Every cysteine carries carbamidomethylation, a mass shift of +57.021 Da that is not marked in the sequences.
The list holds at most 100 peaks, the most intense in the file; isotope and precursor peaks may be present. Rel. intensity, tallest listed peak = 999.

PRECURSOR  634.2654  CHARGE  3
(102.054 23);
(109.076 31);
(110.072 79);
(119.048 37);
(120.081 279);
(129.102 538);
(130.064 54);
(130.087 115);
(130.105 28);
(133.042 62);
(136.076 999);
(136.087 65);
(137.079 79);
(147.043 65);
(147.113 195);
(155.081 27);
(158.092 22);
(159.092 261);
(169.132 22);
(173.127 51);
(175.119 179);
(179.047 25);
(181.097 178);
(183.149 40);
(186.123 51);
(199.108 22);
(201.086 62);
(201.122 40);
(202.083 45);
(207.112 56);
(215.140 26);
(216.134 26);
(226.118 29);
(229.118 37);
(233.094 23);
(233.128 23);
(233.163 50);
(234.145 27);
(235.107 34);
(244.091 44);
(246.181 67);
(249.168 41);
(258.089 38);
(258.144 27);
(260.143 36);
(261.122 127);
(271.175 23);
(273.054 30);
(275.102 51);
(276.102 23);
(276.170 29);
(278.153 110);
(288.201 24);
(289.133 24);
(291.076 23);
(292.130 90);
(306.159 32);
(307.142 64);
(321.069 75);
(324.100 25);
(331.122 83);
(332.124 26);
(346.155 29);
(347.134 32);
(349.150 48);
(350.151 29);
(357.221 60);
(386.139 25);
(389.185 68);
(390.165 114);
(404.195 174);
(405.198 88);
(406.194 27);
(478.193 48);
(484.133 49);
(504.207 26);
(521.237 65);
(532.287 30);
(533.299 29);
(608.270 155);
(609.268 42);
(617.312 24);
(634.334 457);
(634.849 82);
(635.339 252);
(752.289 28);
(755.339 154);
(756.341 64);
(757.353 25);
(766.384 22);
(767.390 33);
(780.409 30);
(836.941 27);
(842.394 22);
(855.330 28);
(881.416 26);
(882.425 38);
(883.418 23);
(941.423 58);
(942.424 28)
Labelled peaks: imm Y at 136.08 | y1-H2O at 129.10 | imm F at 120.08 | imm W at 159.09 | y1 at 147.11 | y5 at 608.27 | y6 at 755.34 | y4++ at 261.12 | y1-NH3 at 130.09 | y3-NH3 at 390.17 | y2 at 278.15 | b2 at 292.13 | int(SNE) at 331.12 | imm Y 13C at 137.08 | int(CC) at 321.07 | y3-H2O at 389.19 | y4 at 521.24 | y6 13C at 756.34 | imm C(cam) at 133.04 | y7 at 941.42 | int(FS-CO) at 207.11 | b2-NH3 at 275.10 | int(GK) at 186.12 | int(CCY) at 484.13 | b3 at 349.15 | int(FSNE) at 478.19 | int(SN) at 202.08 | int(NE) at 244.09 | y5 13C at 609.27 | y2-H2O at 260.14 | int(FS) at 235.11 | int(GKC) at 346.16 | int(YW) at 350.15 | y1-H2O 13C at 130.11 | y7 13C at 942.42 | int(SNE) 13C at 332.12 | y4-NH3 at 504.21 | int(CY) at 324.10 | int(KC) at 289.13 | imm E at 102.05
ID: YQGKCCYWFSNEMK (0.99)
Modifications: only the fixed ones
Bond coverage: 8 of 13

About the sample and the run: Experimental condition: run type: standard. How were the ions fragmented? By HCD. Sample: chemically synthesised peptides.